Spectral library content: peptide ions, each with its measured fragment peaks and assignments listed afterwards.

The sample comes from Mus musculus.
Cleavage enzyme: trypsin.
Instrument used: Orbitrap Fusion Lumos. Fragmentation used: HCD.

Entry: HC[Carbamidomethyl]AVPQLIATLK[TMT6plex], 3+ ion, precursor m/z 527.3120
{468.2022, 100%} b(4)
{693.3132, 72%} b(6)
{661.4440, 68%} y(4)
{376.2756, 63%} y(1)
{590.4072, 45%} y(3)
{806.3970, 43%} b(7)
{489.3597, 39%} y(2)
{414.2913, 32%}
{456.3382, 28%}
{230.1700, 25%} whole tag
{298.0969, 22%} b(2)
{226.1185, 22%} PQ internal
{369.1339, 20%} b(3)
{178.1999, 17%}
{643.4337, 16%} y(4)-H2O
{774.5280, 16%} y(5)
{440.2074, 14%} a(4)
{343.2542, 12%}
{351.1234, 10%} b(3)-H2O
{778.4019, 10%} a(7)
{582.2819, 9%}
{499.3805, 8%}
{301.2072, 8%}
{304.1616, 7%}
{565.2548, 7%} b(5)
{780.4196, 6%}
{331.1435, 6%} C[Carbamidomethyl]AV internal
{707.3293, 6%}
{178.2065, 6%}
{459.2428, 6%}
{291.6443, 6%}
{756.5169, 6%} y(5)-H2O
{136.0756, 6%}
{339.2025, 6%} PQL internal
{665.3187, 6%} a(6)
{187.1440, 5%}
{347.1607, 5%} b(6) 2+
{315.2595, 5%}
{643.3612, 5%}
{572.3964, 4%} y(3)-H2O
{220.6073, 4%}
{386.2969, 4%}
{774.4168, 4%}
{536.2648, 4%}
{600.3914, 4%}
{403.7028, 4%} b(7) 2+
{280.1292, 3%}
{235.1076, 3%}
{194.0811, 3%}
{445.2457, 3%}
{322.2207, 3%} y(4)-H2O 2+
{227.1751, 3%} LI internal
{887.6109, 3%} y(6)
{508.7786, 3%}
{175.1188, 3%}
{614.3704, 3%}
{537.3426, 3%}
{155.0926, 3%}
{199.1804, 3%} LI-CO internal
{232.0751, 3%} C[Carbamidomethyl]A internal
{120.0807, 3%}
{260.1140, 3%}
{546.3809, 2%}
{463.3071, 2%}
{428.3429, 2%}
{661.3328, 2%}
{613.3663, 2%}
{869.6002, 2%} y(6)-H2O
{594.2453, 2%}
{455.3535, 2%}
{268.1654, 2%} AVP internal
{281.0706, 2%}
{773.4138, 2%}
{390.7135, 2%}
{536.8414, 2%}
{375.2723, 2%}
{473.3285, 2%}
{532.2724, 2%}
{762.4095, 2%}
{198.1237, 2%} PQ-CO internal
{157.1336, 2%} IA-CO internal
{185.1285, 2%} IA internal
{197.1285, 2%} VP internal
{273.2124, 2%}
{516.3131, 2%}
{789.3687, 2%} b(7)-NH3
{919.4824, 2%} b(8)
{401.2874, 2%}
{359.2486, 2%} y(1)-NH3
{675.3027, 2%} b(6)-H2O
{679.9290, 2%}
{231.1123, 2%}
{636.2900, 2%}
{234.6043, 2%} b(4) 2+
{476.2614, 2%}
{191.0815, 2%}
{249.1229, 2%}
{143.1179, 2%}
{556.2553, 1%}
{617.4180, 1%}
Probability correct: 99%